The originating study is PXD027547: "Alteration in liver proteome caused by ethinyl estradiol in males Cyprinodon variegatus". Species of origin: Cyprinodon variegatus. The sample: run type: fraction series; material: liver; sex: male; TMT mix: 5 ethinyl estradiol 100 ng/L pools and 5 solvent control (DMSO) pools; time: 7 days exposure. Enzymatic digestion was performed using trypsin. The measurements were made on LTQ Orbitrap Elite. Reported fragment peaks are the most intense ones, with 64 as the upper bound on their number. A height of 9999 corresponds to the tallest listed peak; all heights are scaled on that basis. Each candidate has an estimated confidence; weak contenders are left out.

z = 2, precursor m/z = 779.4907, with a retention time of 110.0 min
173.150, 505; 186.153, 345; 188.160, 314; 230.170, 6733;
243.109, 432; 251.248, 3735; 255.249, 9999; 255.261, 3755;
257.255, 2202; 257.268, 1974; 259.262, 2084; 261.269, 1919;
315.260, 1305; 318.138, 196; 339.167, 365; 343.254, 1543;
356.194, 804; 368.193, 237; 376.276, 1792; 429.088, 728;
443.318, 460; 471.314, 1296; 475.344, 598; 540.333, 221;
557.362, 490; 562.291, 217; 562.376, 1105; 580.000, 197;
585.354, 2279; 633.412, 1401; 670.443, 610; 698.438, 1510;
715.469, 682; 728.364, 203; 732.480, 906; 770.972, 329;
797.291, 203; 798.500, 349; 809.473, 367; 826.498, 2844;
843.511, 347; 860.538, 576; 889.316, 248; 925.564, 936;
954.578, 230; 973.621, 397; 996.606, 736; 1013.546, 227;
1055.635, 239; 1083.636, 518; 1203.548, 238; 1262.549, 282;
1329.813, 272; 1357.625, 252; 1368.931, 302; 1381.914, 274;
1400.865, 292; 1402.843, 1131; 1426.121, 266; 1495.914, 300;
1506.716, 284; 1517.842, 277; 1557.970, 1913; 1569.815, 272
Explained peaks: 376.276 -> y(1), 475.344 -> y(2), 562.376 -> y(3), 633.412 -> y(4), 732.480 -> y(5), 860.538 -> y(6), 973.621 -> y(7), 343.254 -> b(1), 471.314 -> b(2), 585.354 -> b(3), 698.438 -> b(4), 826.498 -> b(5), 925.564 -> b(6), 996.606 -> b(7), 1083.636 -> b(8), 843.511 -> y(6)-NH3, 809.473 -> b(5)-NH3, 315.260 -> a(1), 443.318 -> a(2), 557.362 -> a(3), 670.443 -> a(4), 798.500 -> a(5), 1055.635 -> a(8), 770.972 -> prec-NH3²⁺, 1557.970 -> prec, 356.194 -> internal QNL, 230.170 -> cleaved tag
Peptide call: (tmt)-LQNLQVASVK(tmt) (prob. 99%)
Modifications: a TMT 6/10/11-plex tag on the N-terminus and a TMT 6/10/11-plex tag on K10
Theoretical neutral mass: 1556.9656 Da
Explained intensity: 48%
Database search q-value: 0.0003
Source protein: Sterol carrier protein 2 (A0A3Q2CYW3)
Location: 526-535
Organism: Cyprinodon variegatus
Order not shown by the fragments: none